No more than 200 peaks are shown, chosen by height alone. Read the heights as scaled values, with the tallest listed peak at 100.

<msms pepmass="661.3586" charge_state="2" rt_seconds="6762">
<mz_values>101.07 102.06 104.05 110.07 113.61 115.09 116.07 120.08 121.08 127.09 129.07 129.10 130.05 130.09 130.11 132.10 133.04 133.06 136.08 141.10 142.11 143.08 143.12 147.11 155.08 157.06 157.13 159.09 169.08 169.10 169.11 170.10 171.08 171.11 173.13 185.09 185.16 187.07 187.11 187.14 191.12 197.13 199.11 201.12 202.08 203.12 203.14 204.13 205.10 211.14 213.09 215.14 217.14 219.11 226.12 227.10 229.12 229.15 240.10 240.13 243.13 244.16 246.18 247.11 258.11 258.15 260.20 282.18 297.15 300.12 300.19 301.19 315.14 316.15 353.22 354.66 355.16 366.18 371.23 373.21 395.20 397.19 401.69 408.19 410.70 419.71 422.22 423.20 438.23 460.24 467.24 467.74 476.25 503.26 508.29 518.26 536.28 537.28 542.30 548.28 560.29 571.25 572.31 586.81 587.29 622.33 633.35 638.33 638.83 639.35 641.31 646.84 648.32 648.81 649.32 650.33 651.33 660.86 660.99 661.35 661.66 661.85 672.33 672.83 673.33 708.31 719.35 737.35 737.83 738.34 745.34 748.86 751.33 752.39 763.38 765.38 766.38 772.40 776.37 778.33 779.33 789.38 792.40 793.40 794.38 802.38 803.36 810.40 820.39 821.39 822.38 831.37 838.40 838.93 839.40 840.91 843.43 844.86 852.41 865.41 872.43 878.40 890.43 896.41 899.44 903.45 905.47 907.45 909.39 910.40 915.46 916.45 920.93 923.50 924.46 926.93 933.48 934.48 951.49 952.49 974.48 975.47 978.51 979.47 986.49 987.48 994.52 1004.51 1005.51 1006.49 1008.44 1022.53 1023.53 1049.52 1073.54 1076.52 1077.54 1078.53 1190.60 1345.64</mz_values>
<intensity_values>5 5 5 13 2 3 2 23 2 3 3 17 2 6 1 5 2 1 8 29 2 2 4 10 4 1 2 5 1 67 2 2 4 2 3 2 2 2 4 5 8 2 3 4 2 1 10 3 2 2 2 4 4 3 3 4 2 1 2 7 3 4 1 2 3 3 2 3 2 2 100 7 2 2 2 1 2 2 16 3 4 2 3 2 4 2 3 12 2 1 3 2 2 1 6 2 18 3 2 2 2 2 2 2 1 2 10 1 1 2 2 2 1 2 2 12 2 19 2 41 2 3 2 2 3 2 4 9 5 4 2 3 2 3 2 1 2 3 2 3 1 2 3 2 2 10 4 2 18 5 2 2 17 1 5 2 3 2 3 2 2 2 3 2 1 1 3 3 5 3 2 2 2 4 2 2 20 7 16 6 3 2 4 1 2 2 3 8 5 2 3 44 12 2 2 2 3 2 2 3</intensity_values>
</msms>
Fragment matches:
- y1, 132.10
- y2, 203.14
- y3, 300.19
- y4, 371.23
- b2, 171.11
- b4, 423.20
- b5, 536.28
- b6, 650.33
- b8, 838.40
- b8++, 419.71
- b9, 951.49
- b9++, 476.25
- b10, 1022.53
- b11++, 560.29
- y3-H2O, 282.18
- y4-H2O, 353.22
- b7-H2O, 719.35
- b8-H2O, 820.39
- b8-H2O++, 410.70
- b9-H2O, 933.48
- b9-H2O++, 467.24
- b10-H2O, 1004.51
- b10-NH3++, 503.26
- b12-H2O++, 586.81
- a2, 143.12
- a3, 258.15
- a4, 395.20
- a5, 508.29
- a6, 622.33
- a9, 923.50
- internal-AP-CO, 141.10
- internal-AP, 169.10
- internal-TI-CO, 187.14
- internal-TI-H2O, 197.13
- internal-NS, 202.08
- internal-TI, 215.14
- internal-APA, 240.13
- internal-DHI, 366.18
- internal-STIA, 373.21
- Imm-H, 110.07
- internal-AP-CO isotope, 142.11
- internal-AP isotope, 170.10
- y3 isotope, 301.19
- b9-H2O++ isotope, 467.74
- b6 isotope, 651.33
- b8-H2O isotope, 821.39
- b8 isotope, 839.40
- b9-H2O isotope, 934.48
- b9 isotope, 952.49
- b10-H2O isotope, 1005.51
- b10 isotope, 1023.53
Top candidate: AVDHINSTIAPAL
Probability: 0.99
Also possible: none in contention
Chemical formula: C58H96N16O19 | Mass error: -0.8 ppm | Explained intensity: 53% | Bond coverage: 9 of 12 | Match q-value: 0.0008 | From protein: Gamma-enolase (ENO2, P09104) | Species: Homo sapiens | Neutral mass: 1320.703 Da | Peptide ends: one end was not made by the enzyme

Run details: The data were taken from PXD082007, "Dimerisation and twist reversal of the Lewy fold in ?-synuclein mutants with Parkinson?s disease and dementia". Species sampled: Homo sapiens. Sample details: material: brain; extract: sarkosyl-insoluble fraction; method: label-free LC-MS/MS, Q Exactive Plus. Proteins were digested with trypsin. Ions fragmented via HCD.